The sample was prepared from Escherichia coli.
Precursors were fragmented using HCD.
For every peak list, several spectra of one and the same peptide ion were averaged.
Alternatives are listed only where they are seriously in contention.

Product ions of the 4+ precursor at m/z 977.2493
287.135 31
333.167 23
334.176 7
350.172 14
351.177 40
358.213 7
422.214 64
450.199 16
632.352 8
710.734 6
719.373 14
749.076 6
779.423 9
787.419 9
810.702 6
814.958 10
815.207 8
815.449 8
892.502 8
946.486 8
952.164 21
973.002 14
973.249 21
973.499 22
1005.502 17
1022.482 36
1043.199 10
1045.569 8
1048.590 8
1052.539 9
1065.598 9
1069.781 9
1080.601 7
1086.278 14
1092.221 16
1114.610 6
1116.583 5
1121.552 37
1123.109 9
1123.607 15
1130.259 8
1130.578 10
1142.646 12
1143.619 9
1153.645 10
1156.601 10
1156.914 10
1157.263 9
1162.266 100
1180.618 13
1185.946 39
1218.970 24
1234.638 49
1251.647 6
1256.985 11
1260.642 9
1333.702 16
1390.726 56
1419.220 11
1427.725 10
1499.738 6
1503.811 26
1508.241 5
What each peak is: 1065.598: y_18(2+), 710.734: y_18(3+), 1123.109: y_19(2+), 749.076: y_19(3+), 1180.618: y_20(2+), 787.419: y_20(3+), 1427.725: y_25(2+), 952.164: y_25(3+), 1005.502: y_26(3+), 1043.199: y_27(3+), 1092.221: y_28(3+), 1162.266: y_30(3+), 1185.946: y_31(3+), 1218.970: y_32(3+), 1256.985: y_33(3+), 351.177: b_3, 422.214: b_4, 632.352: b_6, 779.423: b_7, 892.502: b_8, 1052.539: b_9, 358.213: y_3-NH3, 1114.610: y_19-NH3(2+), 1419.220: y_25-NH3(2+), 333.167: b_3-H2O, 973.002: prec-NH3(4+), 334.176: b_3-H2O 13C, 973.249: prec-NH3(4+) 13C, 973.499: prec-NH3(4+) 13C2, 1123.607: y_19(2+) 13C
Assignment: HNVAPIFIC(+57.02)PPNADDDLLRQIASYGRGYTYLLSR
Conf.: 90%
Alternative assignments: none
Mods: carbamidomethylation on C9
Formula: C175H269N49O51S
Cleavages seen: 11 of 33
Protein: Tryptophan synthase alpha chain (trpA, P0A877)
Residues: 146-179
Taxon: Escherichia coli
Stretches of unproven order: P5-I6, P10-D14, L17-R34